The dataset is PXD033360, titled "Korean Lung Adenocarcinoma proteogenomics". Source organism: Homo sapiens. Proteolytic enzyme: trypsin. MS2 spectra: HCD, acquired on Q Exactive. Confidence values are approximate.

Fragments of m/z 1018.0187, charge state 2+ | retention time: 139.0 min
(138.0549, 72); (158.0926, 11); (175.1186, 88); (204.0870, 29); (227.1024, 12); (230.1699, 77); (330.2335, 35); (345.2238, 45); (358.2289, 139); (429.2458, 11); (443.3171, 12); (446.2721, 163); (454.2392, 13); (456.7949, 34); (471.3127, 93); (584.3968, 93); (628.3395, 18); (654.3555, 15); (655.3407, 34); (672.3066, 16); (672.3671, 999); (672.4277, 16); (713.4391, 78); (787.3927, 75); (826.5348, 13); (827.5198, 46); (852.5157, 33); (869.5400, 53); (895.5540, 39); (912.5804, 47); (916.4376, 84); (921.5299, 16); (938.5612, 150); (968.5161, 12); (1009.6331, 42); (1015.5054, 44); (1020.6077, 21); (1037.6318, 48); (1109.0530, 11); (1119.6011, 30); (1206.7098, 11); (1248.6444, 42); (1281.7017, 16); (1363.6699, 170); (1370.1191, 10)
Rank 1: [+229.1629]-QLLERC[+47.9847]VEDPETGLR
Reliability: 0.90
Mods: a TMT 6/10/11-plex tag on the N-terminus and trioxidation on C6
Chemical formula: C81[13C]4H144N23[15N]O31S
Precursor mass error: -1.3 ppm
Intensity explained: 78%
Backbone bonds with an ion: 12 of 14
From protein: Plectin (PLEC, Q15149)
Protein positions: 3662-3676
Precursor neutral mass: 2034.023 Da
Order not shown by the fragments: P10-E11, G13-L14
Interpreted peaks:
* 175.1186 = y1
* 345.2238 = y3
* 446.2721 = y4
* 672.3671 = y6
* 787.3927 = y7
* 916.4376 = y8
* 1015.5054 = y9
* 358.2289 = b1
* 471.3127 = b2
* 584.3968 = b3
* 713.4391 = b4
* 869.5400 = b5
* 1119.6011 = b7
* 1248.6444 = b8
* 1363.6699 = b9
* 158.0926 = y1-NH3
* 429.2458 = y4-NH3
* 654.3555 = y6-H2O
* 655.3407 = y6-NH3
* 852.5157 = b5-NH3
* 330.2335 = a1
* 443.3171 = a2
* 227.1024 = PE internal
* 230.1699 = cleaved tag